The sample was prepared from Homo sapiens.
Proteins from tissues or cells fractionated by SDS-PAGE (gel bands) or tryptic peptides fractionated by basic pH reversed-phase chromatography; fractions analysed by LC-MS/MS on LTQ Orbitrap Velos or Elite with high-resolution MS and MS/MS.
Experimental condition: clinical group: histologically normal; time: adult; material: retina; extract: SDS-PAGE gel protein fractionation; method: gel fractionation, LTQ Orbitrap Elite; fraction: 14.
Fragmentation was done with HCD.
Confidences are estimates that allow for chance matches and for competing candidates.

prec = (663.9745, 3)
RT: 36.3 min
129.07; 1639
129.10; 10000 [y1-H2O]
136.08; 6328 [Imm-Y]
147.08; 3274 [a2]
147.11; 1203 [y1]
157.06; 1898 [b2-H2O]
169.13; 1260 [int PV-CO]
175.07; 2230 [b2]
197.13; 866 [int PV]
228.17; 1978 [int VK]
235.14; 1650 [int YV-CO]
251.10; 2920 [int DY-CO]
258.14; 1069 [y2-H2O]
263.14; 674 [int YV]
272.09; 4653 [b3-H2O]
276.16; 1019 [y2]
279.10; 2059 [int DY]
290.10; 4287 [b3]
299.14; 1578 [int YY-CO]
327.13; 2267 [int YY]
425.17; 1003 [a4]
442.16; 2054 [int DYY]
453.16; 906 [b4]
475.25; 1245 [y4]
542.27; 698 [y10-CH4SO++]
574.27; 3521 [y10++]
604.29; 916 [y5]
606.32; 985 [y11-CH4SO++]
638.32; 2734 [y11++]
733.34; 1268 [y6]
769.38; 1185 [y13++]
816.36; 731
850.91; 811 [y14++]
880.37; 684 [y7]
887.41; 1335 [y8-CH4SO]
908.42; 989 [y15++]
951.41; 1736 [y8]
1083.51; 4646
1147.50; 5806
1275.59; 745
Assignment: SSDYYVKPVAM[+15.9949]EEAQEK
How sure: very high, 99%
Other possibilities: none close
Modifications: oxidation on M11 | Calculated mass: 1988.9037 Da | Mass error: -1.0 ppm | Explained intensity: 84% | Bond coverage: 12 of 16 | Source protein: S-arrestin (SAG, P10523) | Location: 255-271 | Species: Homo sapiens | Observed mass: 1988.902 Da